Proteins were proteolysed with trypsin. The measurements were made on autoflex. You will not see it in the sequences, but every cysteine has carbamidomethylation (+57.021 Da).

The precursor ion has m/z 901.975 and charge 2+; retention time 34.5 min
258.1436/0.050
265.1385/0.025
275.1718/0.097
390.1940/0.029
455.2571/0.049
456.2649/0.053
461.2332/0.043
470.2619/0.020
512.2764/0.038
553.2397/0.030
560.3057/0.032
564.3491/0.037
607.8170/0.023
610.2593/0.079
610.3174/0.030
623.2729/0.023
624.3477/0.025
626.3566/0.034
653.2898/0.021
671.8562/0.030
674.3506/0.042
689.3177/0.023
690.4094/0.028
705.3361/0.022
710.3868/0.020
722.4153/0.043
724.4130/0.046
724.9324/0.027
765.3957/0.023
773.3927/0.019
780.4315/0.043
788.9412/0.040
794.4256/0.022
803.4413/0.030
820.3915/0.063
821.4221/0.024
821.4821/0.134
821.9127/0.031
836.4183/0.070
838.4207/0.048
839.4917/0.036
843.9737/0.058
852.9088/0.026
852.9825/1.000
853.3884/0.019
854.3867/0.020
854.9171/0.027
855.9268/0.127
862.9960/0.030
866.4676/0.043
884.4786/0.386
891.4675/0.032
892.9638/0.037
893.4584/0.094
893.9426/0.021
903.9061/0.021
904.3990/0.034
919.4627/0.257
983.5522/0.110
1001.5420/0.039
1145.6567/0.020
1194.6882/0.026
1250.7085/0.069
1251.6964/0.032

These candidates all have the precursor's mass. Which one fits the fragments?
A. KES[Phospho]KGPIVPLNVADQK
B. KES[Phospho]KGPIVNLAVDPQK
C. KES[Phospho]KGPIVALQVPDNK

The answer is A.

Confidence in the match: secure, 99%
Identified fragments: 258.1436 [b2] | 275.1718 [y2] | 390.1940 [y3] | 455.2571 [b4-H3PO4] | 461.2332 [y4] | 512.2764 [b5-H3PO4] | 553.2397 [b4] | 560.3057 [y5] | 610.2593 [b5] | 610.3174 [internal PLNVAD] | 671.8562 [b12²⁺] | 674.3506 [y6] | 722.4153 [b7-H3PO4] | 724.4130 [y14-H3PO4²⁺] | 773.3927 [y14²⁺] | 788.9412 [y15-H3PO4²⁺] | 820.3915 [b7] | 821.4821 [b8-H3PO4] | 852.9825 [precursor-H3PO4²⁺] | 866.4676 [y8-H2O] | 884.4786 [y8] | 891.4675 [a8] | 892.9638 [precursor-H2O²⁺] | 893.4584 [precursor-NH3²⁺] | 919.4627 [b8] | 983.5522 [y9] | 1145.6567 [b11-H3PO4] | 1250.7085 [y12]